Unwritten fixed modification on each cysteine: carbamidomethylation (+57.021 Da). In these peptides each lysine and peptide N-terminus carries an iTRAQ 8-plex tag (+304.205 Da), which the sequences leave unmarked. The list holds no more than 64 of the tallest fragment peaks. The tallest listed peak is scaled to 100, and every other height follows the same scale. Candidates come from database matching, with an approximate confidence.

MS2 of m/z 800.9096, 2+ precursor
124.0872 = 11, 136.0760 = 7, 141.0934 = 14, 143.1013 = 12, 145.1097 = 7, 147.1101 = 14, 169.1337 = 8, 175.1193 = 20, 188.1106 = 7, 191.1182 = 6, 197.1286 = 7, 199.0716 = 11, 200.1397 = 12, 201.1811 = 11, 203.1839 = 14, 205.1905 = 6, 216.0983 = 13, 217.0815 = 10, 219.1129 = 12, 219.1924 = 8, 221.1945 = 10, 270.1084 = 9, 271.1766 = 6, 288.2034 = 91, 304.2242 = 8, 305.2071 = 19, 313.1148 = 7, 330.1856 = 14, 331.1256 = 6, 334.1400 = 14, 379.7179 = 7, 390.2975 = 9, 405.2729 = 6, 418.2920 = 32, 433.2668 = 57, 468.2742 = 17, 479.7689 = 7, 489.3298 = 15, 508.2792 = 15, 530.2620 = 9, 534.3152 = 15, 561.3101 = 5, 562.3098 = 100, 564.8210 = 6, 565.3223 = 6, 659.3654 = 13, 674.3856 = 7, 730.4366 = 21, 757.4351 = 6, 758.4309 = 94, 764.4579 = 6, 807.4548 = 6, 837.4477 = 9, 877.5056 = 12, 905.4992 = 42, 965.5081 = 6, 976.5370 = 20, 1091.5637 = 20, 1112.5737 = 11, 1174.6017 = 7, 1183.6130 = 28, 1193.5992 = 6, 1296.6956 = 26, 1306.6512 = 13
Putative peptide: QEPVFADTNIY
ID confidence: 0.99
Modifications: only the fixed ones; Monoisotopic mass: 1599.8087 Da; Precursor mass error: -2.6 ppm; Share of listed intensity explained: 44%; Backbone bonds with an ion: 8 of 10; Observed mass: 1599.805 Da
What each peak is:
- imm(Y), 136.08
- int(DTN-H2O), 313.11
- int(DTN), 331.13
- int(FAD), 334.14
- a1, 405.27
- b1, 433.27
- int(PVFAD), 530.26
- a2, 534.32
- b2, 562.31
- b3, 659.37
- a4, 730.44
- b4, 758.43
- a5, 877.51
- b5, 905.50
- b6, 976.54
- b7, 1091.56
- b8-H2O, 1174.60
- b9, 1306.65

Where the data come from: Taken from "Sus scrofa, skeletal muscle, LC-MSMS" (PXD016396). The biological source of the sample is Sus scrofa domesticus. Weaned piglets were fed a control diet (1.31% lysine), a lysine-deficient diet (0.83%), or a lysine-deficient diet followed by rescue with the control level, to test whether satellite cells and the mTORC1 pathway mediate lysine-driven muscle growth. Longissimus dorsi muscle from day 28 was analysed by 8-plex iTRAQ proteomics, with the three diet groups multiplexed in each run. Sample details: run type: fraction series; strain: Duroc x Landrace x Large White crossbred; material: longissimus dorsi skeletal muscle; multiplexed diets: control (1.31% lysine), lysine deficiency (0.83% lysine), lysine rescue, pooled reference; fraction: 8. Digestion protease: trypsin. Note that the data were acquired on Orbitrap Fusion with HCD fragmentation.